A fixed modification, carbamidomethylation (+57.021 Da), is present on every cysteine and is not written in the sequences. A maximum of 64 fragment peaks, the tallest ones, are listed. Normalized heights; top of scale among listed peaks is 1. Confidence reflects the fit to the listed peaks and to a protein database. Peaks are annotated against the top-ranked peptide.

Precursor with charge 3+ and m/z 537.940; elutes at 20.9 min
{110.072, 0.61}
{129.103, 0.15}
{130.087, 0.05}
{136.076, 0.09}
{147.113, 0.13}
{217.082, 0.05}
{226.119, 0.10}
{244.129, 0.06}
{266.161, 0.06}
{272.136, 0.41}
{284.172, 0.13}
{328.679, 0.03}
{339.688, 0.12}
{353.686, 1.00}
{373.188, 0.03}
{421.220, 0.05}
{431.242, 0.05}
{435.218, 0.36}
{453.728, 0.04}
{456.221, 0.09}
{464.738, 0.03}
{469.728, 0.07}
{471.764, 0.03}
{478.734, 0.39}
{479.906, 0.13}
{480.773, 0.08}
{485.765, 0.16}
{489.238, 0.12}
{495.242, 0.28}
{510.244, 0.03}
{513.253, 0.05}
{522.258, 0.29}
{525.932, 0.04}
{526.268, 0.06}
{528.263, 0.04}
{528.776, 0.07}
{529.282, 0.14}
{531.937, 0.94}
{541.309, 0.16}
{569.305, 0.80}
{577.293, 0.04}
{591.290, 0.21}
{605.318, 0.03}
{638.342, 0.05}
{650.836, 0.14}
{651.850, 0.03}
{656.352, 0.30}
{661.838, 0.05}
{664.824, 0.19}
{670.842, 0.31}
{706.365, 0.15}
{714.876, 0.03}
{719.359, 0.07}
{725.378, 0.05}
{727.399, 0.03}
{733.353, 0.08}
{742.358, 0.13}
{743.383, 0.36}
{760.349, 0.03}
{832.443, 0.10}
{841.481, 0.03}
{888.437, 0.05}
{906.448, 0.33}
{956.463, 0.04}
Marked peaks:
immonium H	110.072
y1-H2O	129.103
y1-NH3	130.087
immonium Y	136.076
y1	147.113
internal PQ	226.119
y2-H2O	266.161
b2	272.136
y2	284.172
y5^2	328.679
b6^2	353.686
internal PQF	373.188
y3	431.242
b7^2	435.218
y7^2	453.728
b4	456.221
b8-H2O^2	469.728
b8^2	478.734
internal PQFH	510.244
y8-H2O^2	513.253
y8^2	522.258
precursor-H2O^3	531.937
a5	541.309
b5	569.305
b10^2	591.290
y5	656.352
y11-H2O^2	661.838
b11^2	664.824
y11^2	670.842
b6	706.365
y6-H2O	725.378
b12^2	733.353
y6	743.383
y7-H2O	888.437
y7	906.448
b8	956.463
Rank 1: RDPSIHYSPQFHK
Chance of being right: 0.99
Modifications: none; Explained intensity: 79%; Bond coverage: 9 of 12; Neutral mass: 1610.798 Da; Residues whose order the peaks leave open: R1-D2, P3-S4, P9-Q10

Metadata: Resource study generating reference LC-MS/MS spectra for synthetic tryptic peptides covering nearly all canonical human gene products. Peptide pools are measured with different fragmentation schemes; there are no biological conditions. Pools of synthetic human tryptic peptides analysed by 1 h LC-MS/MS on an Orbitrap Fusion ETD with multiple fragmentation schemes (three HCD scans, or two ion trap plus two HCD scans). Conditions of this sample: run type: standard. Fragment ions were generated by HCD. Material: synthetic peptides.